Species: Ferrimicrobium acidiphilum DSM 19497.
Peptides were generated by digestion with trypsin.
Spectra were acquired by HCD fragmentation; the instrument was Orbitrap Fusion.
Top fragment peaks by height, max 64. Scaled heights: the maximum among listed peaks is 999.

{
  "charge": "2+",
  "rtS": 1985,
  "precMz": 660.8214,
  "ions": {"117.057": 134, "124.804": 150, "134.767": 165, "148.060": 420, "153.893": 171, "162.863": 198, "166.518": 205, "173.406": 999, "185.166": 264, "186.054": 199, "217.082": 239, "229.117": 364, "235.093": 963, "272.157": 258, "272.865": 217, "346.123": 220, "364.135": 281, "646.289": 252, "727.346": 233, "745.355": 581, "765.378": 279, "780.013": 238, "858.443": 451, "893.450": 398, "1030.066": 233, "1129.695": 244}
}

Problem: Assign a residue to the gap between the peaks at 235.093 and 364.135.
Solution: The separation is 129.042, consistent with glutamate (E) at residue mass 129.043.

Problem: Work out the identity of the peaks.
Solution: 148.060 [y1 +E], 235.093 [y2 +S], 364.135 [y3 +E], 646.289 [b6], 745.355 [b7 +V], 858.443 [b8 +L], 217.082 [y2-H2O], 346.123 [y3-H2O], 727.346 [b7-H2O], 185.166 [a2], 229.117 [int. VE]

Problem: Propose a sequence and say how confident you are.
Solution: IVADC[+57.0215]SVLVESE
Confidence: 99%

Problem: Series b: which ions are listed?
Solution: b6, b7 and b8.